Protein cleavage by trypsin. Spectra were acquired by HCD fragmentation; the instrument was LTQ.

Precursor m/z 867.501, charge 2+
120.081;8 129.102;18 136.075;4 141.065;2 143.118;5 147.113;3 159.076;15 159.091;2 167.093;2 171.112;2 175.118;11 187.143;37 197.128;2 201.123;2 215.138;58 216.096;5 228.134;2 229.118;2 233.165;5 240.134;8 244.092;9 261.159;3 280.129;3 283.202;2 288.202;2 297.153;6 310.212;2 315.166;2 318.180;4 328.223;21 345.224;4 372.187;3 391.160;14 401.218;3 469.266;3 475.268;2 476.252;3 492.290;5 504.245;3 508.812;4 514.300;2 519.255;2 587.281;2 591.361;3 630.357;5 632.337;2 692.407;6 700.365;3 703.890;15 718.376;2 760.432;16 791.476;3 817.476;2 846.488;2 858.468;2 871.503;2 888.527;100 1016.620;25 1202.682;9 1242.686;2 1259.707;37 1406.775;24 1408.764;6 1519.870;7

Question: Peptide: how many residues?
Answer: 15 residues long.

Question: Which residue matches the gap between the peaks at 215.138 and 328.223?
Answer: Spacing 113.085 -> leucine or isoleucine (L/I), residue mass 113.084.

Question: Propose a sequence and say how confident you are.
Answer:
1. TLLFGE(cam)KPVTVFGIR (0.90)

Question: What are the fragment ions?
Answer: 888.527 (y8+); 215.138 (b2+); 187.143 (a2+); 1259.707 (y11+); 1016.620 (y9+); 1406.775 (y12+); 328.223 (b3+); 760.432 (y13++); 703.890 (y12++); 391.160 (internal-FGE(cam)); 175.118 (y1+); 1202.682 (y10+); 244.092 (internal-GE(cam)); 120.081 (immonium F); 1519.870 (y13+); 692.407 (y6+); 297.153 (internal-E(cam)K-H2O); 630.357 (y11++); 492.290 (y4+); 233.165 (internal-LF-CO); 216.096 (internal-GE(cam)-CO); 143.118 (internal-GI-CO); 508.812 (y9++); 318.180 (internal-LFG); 345.224 (y3+); 700.365 (b6-H2O+); 504.245 (internal-LFGE(cam)); 372.187 (internal-GE(cam)K); 791.476 (y7+); 261.159 (internal-LF); 591.361 (y5+); 871.503 (y8-NH3+); 197.128 (b2-H2O+); 201.123 (internal-VT); 514.300 (b5-H2O+); 315.166 (internal-E(cam)K); 519.255 (internal-FGE(cam)K); 288.202 (y2+); 310.212 (b3-H2O+); 171.112 (internal-GI); 475.268 (y4-NH3+); 718.376 (b6+)

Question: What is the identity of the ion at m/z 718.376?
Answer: At m/z 718.376: b6+, corresponding to the first 6 residues (TLLFGE), charge 1+.